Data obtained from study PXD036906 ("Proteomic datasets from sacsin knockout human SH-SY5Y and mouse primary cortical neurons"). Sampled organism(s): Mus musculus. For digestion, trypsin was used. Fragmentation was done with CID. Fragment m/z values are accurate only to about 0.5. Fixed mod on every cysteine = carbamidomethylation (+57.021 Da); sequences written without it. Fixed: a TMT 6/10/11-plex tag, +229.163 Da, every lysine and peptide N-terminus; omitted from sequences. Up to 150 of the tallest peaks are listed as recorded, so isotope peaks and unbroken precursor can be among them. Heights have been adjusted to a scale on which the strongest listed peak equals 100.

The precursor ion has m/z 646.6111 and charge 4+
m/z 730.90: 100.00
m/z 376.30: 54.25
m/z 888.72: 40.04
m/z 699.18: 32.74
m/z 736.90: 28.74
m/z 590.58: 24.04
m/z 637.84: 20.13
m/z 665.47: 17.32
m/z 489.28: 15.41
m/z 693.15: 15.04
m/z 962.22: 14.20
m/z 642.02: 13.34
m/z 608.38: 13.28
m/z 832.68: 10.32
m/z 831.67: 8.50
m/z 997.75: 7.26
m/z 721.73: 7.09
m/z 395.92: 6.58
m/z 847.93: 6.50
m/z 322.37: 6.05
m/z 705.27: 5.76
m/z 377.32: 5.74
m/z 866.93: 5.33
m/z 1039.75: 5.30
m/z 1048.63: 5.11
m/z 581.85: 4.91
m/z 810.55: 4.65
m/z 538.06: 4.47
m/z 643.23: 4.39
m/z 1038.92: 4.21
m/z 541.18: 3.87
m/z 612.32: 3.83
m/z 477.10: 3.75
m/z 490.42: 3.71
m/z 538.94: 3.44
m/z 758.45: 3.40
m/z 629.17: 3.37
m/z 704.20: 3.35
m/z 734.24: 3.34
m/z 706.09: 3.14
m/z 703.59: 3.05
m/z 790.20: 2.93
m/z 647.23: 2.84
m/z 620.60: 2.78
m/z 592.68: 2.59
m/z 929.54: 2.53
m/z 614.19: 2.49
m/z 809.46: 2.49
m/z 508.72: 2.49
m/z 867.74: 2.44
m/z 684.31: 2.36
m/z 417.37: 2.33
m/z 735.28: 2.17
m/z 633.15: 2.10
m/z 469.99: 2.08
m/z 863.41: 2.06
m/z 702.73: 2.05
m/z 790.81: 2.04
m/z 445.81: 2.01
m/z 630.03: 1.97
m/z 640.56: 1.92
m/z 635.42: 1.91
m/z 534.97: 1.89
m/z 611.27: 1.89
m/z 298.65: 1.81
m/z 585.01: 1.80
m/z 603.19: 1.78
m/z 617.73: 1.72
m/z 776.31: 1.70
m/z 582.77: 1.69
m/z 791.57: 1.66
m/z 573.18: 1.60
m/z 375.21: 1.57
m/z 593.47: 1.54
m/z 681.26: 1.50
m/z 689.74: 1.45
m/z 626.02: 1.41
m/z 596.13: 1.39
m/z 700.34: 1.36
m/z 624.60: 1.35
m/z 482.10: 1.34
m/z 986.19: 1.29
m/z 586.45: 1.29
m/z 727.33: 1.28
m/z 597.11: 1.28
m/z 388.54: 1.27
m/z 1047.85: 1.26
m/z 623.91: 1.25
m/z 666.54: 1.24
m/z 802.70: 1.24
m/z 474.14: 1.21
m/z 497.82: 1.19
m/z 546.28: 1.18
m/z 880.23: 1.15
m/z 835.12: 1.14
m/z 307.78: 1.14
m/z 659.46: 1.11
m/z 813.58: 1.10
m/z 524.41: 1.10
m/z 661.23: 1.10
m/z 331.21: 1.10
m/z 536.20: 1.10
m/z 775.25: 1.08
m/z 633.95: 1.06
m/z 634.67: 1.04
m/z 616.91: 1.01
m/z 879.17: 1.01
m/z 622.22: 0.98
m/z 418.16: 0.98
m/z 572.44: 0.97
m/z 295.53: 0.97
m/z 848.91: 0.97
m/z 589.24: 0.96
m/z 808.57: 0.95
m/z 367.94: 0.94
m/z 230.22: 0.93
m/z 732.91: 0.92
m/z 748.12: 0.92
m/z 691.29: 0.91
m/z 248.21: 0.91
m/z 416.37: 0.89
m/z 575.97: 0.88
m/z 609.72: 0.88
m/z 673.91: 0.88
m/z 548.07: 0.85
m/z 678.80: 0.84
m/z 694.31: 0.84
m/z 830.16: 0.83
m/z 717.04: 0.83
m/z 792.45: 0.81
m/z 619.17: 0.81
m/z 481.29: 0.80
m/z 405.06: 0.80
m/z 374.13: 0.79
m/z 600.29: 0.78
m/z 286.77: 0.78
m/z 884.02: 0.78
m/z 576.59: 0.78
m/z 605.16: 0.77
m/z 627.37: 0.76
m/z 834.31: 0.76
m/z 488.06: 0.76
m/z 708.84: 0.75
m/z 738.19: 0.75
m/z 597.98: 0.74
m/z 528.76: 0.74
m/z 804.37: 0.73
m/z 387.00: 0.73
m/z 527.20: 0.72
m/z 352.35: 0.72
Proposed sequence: YLNNVIESHTDFIFATIK [firm]
Modifications: only the fixed ones
Chemical formula: C115[13C]8H189N25[15N]2O33
Matched intensity: 27%
Bonds covered: 7 of 17
From protein: Isoleucine--tRNA ligase, cytoplasmic (Iars1, Q8BU30)
Protein's organism: Mus musculus
Precursor neutral mass: 2582.415 Da
Annotated peaks: y1 = 376.30, y2 = 489.28, y3 = 590.58, b11^2+ = 758.45, b12^2+ = 831.67, b13^2+ = 888.72, b14^2+ = 962.22, b15^2+ = 997.75, b6-NH3 = 929.54, y1 13C = 377.32, y2 13C = 490.42